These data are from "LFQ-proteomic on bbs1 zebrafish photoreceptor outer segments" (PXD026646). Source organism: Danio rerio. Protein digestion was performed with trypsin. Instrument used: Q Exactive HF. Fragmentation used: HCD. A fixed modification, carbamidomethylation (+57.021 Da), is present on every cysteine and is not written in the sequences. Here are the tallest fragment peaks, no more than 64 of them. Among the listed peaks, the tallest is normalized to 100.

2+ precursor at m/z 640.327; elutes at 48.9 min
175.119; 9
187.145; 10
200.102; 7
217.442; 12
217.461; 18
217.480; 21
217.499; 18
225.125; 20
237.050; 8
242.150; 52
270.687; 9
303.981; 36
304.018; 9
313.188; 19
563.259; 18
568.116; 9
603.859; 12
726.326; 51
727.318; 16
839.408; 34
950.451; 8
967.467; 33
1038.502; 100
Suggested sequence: LQAQIYQMER (high, 99%)
Elemental formula: C55H90N16O17S | Theoretical neutral mass: 1278.6391 Da | Bonds covered: 6 of 9 | Source protein: Coiled-coil-helix-coiled-coil-helix domain containing 3a isoform X2 (chchd3a, A0A8M3B8X9)
Peak identities: 175.119 y1; 200.102 internal QA; 225.125 b2-17; 242.150 b2; 313.188 b3; 563.259 y4; 726.326 y5; 839.408 y6; 967.467 y7; 1038.502 y8